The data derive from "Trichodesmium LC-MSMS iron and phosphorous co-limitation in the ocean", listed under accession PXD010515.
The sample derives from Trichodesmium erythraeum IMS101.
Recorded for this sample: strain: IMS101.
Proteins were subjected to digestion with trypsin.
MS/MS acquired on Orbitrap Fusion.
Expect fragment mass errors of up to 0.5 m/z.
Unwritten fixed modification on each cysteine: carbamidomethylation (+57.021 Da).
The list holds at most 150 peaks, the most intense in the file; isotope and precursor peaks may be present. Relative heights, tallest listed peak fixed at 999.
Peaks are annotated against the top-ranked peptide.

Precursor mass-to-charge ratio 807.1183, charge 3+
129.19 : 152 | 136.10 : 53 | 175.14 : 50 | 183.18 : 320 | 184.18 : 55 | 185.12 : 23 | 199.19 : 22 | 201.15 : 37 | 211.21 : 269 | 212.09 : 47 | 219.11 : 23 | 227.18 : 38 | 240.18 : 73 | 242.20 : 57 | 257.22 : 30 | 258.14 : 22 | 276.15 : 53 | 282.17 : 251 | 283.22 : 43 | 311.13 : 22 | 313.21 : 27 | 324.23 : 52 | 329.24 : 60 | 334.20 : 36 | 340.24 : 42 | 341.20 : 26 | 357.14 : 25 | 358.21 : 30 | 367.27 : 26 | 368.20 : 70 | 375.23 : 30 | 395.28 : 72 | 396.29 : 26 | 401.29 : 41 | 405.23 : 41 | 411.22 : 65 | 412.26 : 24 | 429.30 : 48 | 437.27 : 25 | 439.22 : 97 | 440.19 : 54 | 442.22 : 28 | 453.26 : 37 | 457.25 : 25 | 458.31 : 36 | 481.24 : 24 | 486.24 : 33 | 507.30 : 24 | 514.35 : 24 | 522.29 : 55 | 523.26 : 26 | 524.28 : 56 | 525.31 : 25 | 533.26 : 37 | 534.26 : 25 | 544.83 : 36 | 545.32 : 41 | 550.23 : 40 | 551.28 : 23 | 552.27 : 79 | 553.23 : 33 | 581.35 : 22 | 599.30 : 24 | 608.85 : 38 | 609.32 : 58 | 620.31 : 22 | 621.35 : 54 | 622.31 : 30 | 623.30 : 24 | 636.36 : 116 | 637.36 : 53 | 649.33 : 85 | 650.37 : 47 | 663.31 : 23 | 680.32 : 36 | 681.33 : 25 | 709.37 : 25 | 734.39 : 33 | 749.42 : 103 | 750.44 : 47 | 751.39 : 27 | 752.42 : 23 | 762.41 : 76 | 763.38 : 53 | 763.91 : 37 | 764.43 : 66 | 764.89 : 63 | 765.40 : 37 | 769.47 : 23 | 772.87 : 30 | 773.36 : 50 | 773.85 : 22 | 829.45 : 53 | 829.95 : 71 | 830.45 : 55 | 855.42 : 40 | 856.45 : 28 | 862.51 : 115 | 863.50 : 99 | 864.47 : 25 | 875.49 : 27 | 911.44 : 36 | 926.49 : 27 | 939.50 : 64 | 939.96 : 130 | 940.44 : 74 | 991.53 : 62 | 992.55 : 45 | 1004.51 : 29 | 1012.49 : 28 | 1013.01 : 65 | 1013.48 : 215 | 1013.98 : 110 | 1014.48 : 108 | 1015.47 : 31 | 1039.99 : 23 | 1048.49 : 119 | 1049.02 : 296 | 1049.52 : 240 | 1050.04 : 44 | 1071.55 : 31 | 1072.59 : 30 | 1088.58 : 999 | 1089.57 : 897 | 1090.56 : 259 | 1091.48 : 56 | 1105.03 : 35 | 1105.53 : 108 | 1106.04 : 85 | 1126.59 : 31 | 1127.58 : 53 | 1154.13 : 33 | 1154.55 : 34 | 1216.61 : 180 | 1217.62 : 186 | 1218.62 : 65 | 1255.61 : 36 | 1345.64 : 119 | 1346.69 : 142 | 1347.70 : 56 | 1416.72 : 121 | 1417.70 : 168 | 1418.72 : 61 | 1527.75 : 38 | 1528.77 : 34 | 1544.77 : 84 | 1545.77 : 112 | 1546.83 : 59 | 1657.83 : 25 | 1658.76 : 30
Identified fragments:
- imm. Y, 136.10
- y1, 175.14
- a2, 183.18
- b2, 211.21
- b3, 324.23
- y3-17, 358.21
- y3, 375.23
- b4, 395.28
- b4 13C, 396.29
- y4, 522.29
- y4 13C, 523.26
- b5-18, 524.28
- b5-18 13C, 525.31
- b6-18, 581.35
- b6, 599.30
- y10^2, 608.85
- y5, 636.36
- y5 13C, 637.36
- y6, 749.42
- y6 13C, 750.44
- b7, 762.41
- y13^2, 772.87
- y14^2, 829.45
- y7, 862.51
- b8, 875.49
- y16^2, 939.96
- y8, 991.53
- y8 13C, 992.55
- y17^2, 1013.48
- b18-18^2, 1013.98
- y18^2, 1049.02
- y9-17, 1071.55
- y9, 1088.58
- y19^2, 1105.53
- y10, 1216.61
- y11, 1345.64
- y12, 1416.72
- y13, 1544.77
- y14, 1657.83
- y14 13C, 1658.76
ID: IPIAFGYIQAEKPELINFTVR, probability 0.99
Monoisotopic mass: 2418.3311 Da | Explained intensity: 39% | Cleavages seen: 18 of 20 | Protein match: Aminopeptidase N (Tery_0295, Q119P9) | Protein's organism: Trichodesmium erythraeum | Neutral mass: 2418.333 Da